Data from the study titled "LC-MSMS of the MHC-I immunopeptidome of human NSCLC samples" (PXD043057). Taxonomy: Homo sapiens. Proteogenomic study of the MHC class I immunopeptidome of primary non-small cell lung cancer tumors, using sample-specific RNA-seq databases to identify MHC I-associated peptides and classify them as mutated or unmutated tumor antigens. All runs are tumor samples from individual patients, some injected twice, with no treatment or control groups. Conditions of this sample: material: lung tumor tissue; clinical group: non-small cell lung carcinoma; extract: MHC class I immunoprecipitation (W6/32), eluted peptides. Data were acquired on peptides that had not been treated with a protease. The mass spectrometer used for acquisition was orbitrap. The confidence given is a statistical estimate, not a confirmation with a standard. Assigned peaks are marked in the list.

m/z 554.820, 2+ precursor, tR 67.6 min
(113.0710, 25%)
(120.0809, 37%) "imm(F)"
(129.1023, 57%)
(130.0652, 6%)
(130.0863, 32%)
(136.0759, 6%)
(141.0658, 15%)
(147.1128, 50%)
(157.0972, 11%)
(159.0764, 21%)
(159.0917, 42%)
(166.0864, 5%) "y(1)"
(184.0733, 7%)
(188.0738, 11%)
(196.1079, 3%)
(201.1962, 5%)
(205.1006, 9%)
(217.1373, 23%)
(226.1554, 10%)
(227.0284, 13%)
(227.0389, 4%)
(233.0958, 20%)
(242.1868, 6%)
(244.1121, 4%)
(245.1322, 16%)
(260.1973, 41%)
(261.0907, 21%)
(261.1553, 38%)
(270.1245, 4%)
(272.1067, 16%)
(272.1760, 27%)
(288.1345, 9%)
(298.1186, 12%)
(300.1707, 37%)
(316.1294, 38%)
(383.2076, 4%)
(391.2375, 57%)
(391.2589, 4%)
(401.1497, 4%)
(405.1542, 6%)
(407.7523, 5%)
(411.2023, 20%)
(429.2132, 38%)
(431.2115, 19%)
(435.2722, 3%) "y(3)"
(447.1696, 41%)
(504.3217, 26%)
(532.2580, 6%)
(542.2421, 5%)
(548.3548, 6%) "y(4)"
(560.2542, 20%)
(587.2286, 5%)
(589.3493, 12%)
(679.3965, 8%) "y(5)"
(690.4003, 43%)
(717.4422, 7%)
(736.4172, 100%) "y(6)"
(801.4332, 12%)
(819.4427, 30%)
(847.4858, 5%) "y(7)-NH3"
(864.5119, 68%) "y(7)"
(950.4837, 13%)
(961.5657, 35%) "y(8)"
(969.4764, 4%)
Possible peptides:
- FPKGMLLRF | 99%
PTMs: none
Formula: C54H85N13O10S
Theoretical neutral mass: 1107.6263 Da
Backbone bonds with an ion: 7 of 8
Protein's organism: Homo sapiens
Observed mass: 1107.625 Da
Probably mixed in: GTMEWIMIK, 2+, precursor 554.78. Ions: 147.11 = y(1), 159.08 = b(2), 260.20 = y(2), 391.24 = y(3), 504.32 = y(4), 690.40 = y(5), 819.44 = y(6), 950.48 = y(7)